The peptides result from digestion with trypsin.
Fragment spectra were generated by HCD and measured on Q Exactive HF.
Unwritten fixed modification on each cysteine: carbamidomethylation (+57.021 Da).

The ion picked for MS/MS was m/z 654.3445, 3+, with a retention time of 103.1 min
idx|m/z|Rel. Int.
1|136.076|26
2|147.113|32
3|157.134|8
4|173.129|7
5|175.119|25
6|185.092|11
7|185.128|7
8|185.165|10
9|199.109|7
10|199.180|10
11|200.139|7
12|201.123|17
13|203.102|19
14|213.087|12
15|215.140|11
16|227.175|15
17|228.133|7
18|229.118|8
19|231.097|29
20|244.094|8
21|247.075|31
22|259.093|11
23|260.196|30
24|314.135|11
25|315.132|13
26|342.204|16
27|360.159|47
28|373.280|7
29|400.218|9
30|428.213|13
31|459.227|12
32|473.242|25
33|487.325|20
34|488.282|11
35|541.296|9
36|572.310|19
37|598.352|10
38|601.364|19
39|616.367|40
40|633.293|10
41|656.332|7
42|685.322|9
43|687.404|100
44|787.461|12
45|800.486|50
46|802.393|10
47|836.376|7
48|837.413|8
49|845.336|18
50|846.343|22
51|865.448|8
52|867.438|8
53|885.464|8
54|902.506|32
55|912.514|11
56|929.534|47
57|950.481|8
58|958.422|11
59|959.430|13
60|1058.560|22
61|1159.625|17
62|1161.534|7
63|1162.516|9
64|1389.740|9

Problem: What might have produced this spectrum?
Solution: MDILVTETEELAENILK (prob. 0.99)

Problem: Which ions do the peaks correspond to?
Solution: 147.113 (y1) | 157.134 (internal LA-28) | 173.129 (internal VT-28) | 185.128 (internal LA) | 199.180 (internal IL-28) | 200.139 (internal NI-28) | 201.123 (internal VT) | 203.102 (internal TE-28) | 213.087 (internal TE-18) | 227.175 (internal IL) | 228.133 (internal NI) | 229.118 (internal DI) | 231.097 (internal TE) | 244.094 (internal EN) | 247.075 (b2) | 259.093 (internal EE) | 260.196 (y2) | 315.132 (internal AEN) | 342.204 (internal DIL) | 360.159 (b3) | 373.280 (y3) | 428.213 (internal LAEN) | 473.242 (b4) | 487.325 (y4) | 572.310 (b5) | 598.352 (y5-18) | 616.367 (y5) | 687.404 (y6) | 800.486 (y7) | 802.393 (b7) | 912.514 (y8-17) | 929.534 (y8) | 1058.560 (y9) | 1159.625 (y10) | 1161.534 (b10)

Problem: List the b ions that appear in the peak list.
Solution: b2, b3, b4, b5, b7 and b10.